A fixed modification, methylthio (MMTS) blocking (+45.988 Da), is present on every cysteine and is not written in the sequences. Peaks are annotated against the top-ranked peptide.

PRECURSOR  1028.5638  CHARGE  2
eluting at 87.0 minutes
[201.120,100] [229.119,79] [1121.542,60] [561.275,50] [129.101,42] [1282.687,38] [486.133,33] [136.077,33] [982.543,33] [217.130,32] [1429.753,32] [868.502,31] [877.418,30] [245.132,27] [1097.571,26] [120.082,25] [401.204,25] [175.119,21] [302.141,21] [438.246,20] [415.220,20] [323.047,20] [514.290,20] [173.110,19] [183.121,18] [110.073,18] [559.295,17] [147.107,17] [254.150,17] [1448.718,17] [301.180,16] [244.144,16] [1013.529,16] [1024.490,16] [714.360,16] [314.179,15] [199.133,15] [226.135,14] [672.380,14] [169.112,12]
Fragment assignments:
175.119	y1
559.295	y4
672.380	y5
868.502	y7
982.543	y8
1097.571	y9
1282.687	y11
1429.753	y12
401.204	b4
514.290	b5
254.150	b3-H2O
415.220	internal-TAEL
120.082	imm F
Leading candidate: VTAELLFGKDNPVLQQQR
Chance of being right: 99%
Modified residues: none
Calculated monoisotopic mass: 2055.1113 Da
Bond coverage: 10 of 17
Order not fixed by the main ion series: V1-E4, G8-K9, P12-V13

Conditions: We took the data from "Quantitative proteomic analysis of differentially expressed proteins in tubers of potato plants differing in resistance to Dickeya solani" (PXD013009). The biological source of the sample is Solanum tuberosum. Digestion of the proteins employed trypsin. The instrument used was Q Exactive.